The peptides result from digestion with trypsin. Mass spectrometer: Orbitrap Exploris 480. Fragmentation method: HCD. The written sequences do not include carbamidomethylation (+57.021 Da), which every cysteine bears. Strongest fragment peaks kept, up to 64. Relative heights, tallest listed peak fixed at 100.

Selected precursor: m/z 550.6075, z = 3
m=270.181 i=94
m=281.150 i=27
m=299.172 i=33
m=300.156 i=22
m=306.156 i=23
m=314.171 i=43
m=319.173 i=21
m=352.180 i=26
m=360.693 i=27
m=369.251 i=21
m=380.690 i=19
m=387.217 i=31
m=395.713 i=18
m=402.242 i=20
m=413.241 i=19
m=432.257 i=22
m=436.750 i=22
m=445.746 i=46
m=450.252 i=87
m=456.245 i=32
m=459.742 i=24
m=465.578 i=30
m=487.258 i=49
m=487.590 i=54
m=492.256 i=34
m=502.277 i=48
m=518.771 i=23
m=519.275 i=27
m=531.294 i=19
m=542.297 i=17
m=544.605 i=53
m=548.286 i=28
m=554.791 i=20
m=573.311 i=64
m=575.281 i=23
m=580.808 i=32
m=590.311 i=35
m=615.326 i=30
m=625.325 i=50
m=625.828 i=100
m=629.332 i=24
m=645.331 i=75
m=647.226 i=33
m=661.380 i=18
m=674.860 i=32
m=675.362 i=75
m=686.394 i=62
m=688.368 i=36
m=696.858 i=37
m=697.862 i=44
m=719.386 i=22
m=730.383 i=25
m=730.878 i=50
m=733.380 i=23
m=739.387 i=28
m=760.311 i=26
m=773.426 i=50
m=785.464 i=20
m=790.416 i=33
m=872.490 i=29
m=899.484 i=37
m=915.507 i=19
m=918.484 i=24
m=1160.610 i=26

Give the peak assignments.
y3 = 402.242; y5 = 645.331; y6 = 773.426; y6++ = 387.217; y7 = 872.490; y7++ = 436.750; y10++ = 615.326; y11++ = 696.858; y9-NH3++ = 542.297; b5-H2O = 647.226; b6-H2O = 760.311; parent-H2O+++ = 544.605

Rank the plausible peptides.
QEYEDIVKNEVQR (prob. 99%)

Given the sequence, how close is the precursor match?
Error in ppm: -3.0 (calculated m/z 550.6092).

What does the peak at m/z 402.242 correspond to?
m/z 402.242 is identified as y3, representing the last 3 residues (VQR), charge 1+.

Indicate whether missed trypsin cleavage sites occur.
No cut occurred after K8, so the count is 1.

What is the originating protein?
Serine protein kinase (BHS09_29135, A0AAE6G501), residues 517 to 529; it is shared, with other genes numbering 1.